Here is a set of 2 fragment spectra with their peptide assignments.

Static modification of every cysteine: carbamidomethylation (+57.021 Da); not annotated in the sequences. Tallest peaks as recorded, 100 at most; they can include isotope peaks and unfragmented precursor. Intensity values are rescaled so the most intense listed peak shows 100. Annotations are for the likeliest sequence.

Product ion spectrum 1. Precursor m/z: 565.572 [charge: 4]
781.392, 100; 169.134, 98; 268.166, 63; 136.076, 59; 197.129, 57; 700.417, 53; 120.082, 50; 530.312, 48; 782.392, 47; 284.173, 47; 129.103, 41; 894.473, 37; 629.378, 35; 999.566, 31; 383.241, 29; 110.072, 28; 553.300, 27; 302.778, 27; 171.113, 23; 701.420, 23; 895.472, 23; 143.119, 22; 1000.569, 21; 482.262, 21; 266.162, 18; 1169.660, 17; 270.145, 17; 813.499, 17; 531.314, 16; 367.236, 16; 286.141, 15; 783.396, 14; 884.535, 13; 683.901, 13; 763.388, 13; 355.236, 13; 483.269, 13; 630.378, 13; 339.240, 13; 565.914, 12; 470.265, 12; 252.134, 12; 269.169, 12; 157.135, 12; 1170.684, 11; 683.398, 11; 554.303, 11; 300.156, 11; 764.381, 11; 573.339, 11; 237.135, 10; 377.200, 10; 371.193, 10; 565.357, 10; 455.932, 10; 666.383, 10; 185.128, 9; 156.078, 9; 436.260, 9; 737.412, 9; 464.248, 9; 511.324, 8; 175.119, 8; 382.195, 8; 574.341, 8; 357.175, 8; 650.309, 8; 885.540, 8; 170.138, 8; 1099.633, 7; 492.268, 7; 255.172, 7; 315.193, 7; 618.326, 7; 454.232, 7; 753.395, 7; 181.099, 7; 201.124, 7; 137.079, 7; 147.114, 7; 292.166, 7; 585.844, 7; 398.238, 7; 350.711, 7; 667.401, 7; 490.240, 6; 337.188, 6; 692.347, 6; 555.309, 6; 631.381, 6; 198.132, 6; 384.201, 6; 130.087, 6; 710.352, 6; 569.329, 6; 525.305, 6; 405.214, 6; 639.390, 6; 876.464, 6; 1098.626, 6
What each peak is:
m/z 110.072: immonium H
m/z 120.082: immonium F
m/z 129.103: y(1)-H2O
m/z 130.087: y(1)-NH3
m/z 136.076: immonium Y
m/z 137.079: immonium Y M+1
m/z 143.119: int VA-CO
m/z 147.114: y(1)
m/z 157.135: int AI-CO
m/z 169.134: int PV-CO
m/z 170.138: int PV-CO M+1
m/z 171.113: int VA
m/z 185.128: int AI
m/z 197.129: int PV
m/z 198.132: int PV M+1
m/z 237.135: int VH
m/z 252.134: int PTA-H2O
m/z 266.162: y(2)-H2O
m/z 268.166: int PVA
m/z 269.169: int PVA M+1
m/z 270.145: int PTA
m/z 284.173: y(2)
m/z 286.141: int AVD
m/z 292.166: int YK
m/z 300.156: int DAL
m/z 315.193: y(5)^2
m/z 350.711: y(6)^2
m/z 355.236: int ALAV
m/z 357.175: int AVDA
m/z 367.236: int PVAV
m/z 371.193: int DALA
m/z 382.195: b(7)-H2O^2
m/z 383.241: y(3)
m/z 384.201: int FVH
m/z 398.238: int KPTA
m/z 455.932: y(13)^3
m/z 482.262: int PVAVD
m/z 483.269: int VFVH
m/z 530.312: y(4)
m/z 531.314: y(4) M+1
m/z 553.300: int PVAVDA
m/z 554.303: int PVAVDA M+1
m/z 555.309: int PVAVDA M+2
m/z 629.378: y(5)
m/z 630.378: y(5) M+1
m/z 631.381: y(5) M+2
m/z 683.398: y(13)^2
m/z 683.901: y(13)^2 M+1
m/z 692.347: b(6)-H2O
m/z 700.417: y(6)
m/z 701.420: y(6) M+1
m/z 710.352: b(6)
m/z 753.395: a(7)
m/z 763.388: b(7)-H2O
m/z 781.392: b(7)
m/z 782.392: b(7) M+1
m/z 783.396: b(7) M+2
m/z 813.499: y(7)
m/z 876.464: b(8)-H2O
m/z 884.535: y(8)
m/z 885.540: y(8) M+1
m/z 894.473: b(8)
m/z 895.472: b(8) M+1
m/z 999.566: y(9)
m/z 1000.569: y(9) M+1
m/z 1098.626: y(10)
m/z 1099.633: y(10) M+1
m/z 1169.660: y(11)
Putative peptide: YGYKPTAIPVAVDALAVFVHK [confident]
Formula: C109H167N25O27
Cleavages seen: 14 of 20
Measured neutral mass: 2258.259 Da
Residues the ladder does not order: Y1-T6, P9-V10

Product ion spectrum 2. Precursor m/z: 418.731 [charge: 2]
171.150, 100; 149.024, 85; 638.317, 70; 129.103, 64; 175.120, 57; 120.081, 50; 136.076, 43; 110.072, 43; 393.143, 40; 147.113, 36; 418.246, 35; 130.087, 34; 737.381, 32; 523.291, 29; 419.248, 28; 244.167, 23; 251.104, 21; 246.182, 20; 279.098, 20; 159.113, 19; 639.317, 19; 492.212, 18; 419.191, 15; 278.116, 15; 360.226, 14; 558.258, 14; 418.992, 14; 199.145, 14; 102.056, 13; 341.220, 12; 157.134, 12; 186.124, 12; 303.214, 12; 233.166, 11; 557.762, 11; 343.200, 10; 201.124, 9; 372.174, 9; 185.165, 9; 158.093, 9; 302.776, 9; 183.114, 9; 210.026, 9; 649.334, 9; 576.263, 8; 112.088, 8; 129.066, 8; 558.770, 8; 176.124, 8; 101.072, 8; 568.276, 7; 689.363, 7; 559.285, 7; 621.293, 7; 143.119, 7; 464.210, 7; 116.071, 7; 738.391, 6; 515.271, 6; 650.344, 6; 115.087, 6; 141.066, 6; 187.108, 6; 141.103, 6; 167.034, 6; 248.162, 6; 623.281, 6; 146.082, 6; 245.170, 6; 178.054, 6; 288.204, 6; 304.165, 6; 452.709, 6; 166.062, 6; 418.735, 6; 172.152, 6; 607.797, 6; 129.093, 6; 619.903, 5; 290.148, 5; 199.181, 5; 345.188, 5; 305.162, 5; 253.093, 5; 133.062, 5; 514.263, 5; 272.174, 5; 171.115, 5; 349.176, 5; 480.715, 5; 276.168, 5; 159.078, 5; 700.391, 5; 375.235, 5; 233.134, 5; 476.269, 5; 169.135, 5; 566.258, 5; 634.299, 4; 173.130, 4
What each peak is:
m/z 129.103: y(1)-H2O
m/z 130.087: y(1)-NH3
m/z 136.076: immonium Y
m/z 147.113: y(1)
m/z 171.150: a(2)
m/z 172.152: a(2) M+1
m/z 199.145: b(2)
m/z 246.182: y(2)
m/z 343.200: y(3)-NH3
m/z 360.226: y(3)
m/z 393.143: int DYN
m/z 492.212: int VDYN
m/z 523.291: y(4)
m/z 621.293: y(5)-NH3
m/z 638.317: y(5)
m/z 639.317: y(5) M+1
m/z 737.381: y(6)
m/z 738.391: y(6) M+1
Putative peptide: VVDYNVK [confident]
Formula: C38H61N9O12
Cleavages seen: 6 of 6
Measured neutral mass: 835.447 Da
Residues the ladder does not order: none

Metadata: For digestion, trypsin was used. Fragmentation type: HCD.